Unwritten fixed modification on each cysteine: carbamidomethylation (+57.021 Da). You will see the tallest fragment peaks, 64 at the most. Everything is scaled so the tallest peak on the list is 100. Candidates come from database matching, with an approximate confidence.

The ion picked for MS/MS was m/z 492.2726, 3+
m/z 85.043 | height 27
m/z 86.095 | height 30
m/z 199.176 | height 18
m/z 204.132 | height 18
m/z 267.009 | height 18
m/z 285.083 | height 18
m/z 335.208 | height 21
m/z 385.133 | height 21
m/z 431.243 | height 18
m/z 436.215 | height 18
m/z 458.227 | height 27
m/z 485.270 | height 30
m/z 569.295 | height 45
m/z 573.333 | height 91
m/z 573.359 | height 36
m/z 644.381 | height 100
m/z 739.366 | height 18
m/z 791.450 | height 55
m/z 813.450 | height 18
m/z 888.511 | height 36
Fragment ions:
644.38 y7
573.33 y6
791.45 y8
569.30 b6-H2O
888.51 y9
86.10 immonium L/I
485.27 y5-NH3
204.13 y2
Proposed peptide: LLTGDSPFAANALGK
Chance of being right: 0.90
PTMs: none
Chemical formula: C66H107N17O21
Monoisotopic mass: 1473.7827 Da
Explained intensity: 61%
Cleavages seen: 5 of 14
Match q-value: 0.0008
Protein: Protein/nucleic acid deglycase HchA (hchA, Q8XB78)
Position in protein: 257-271
Protein's organism: Escherichia coli
Precursor neutral mass: 1473.796 Da
Stretches of unproven order: L1-S6, A10-L13, G14-K15

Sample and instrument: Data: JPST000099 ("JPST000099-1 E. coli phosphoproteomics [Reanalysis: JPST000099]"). Species: Escherichia coli. Sample conditions: extract: phosphopeptide enrichment. The digestion used trypsin. Spectra were acquired on TripleTOF 5600.